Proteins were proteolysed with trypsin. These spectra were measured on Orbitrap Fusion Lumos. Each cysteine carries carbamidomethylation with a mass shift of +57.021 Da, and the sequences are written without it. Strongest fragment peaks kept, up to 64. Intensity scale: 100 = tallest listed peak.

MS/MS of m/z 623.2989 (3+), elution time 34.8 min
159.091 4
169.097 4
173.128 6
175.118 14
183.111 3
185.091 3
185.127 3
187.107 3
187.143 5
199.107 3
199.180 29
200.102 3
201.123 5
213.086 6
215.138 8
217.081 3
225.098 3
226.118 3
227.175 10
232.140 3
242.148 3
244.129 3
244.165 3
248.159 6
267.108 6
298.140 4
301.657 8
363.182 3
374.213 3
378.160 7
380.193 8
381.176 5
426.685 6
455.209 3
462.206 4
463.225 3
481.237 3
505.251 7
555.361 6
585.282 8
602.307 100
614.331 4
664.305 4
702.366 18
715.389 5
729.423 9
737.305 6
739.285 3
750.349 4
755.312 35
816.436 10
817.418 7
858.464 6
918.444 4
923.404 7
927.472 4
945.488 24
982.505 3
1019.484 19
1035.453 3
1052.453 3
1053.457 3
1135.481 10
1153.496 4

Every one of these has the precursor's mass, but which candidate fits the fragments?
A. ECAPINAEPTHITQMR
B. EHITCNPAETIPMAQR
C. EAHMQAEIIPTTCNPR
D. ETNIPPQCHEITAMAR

B. Matched ions (b and y): 1 for A, 18 for B, 1 for C and 1 for D.

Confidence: 99%
Peak labels:
169.10 int. PA
175.12 y1
187.14 int. IT-CO
200.10 int. AQ
215.14 int. IT
267.11 b2
298.14 int. PAE
301.66 y5(2+)
374.21 y3
378.16 b6(2+)
380.19 b3
426.69 b7(2+)
462.21 b8(2+)
463.23 b4-H2O
481.24 b4
505.25 y4
585.28 y5-NH3
602.31 y5
715.39 y6
737.31 b6-H2O
755.31 b6
816.44 y7
923.40 b8
927.47 y8-H2O
945.49 y8
1052.45 b9
1053.46 b9+i
1135.48 b10-H2O
1153.50 b10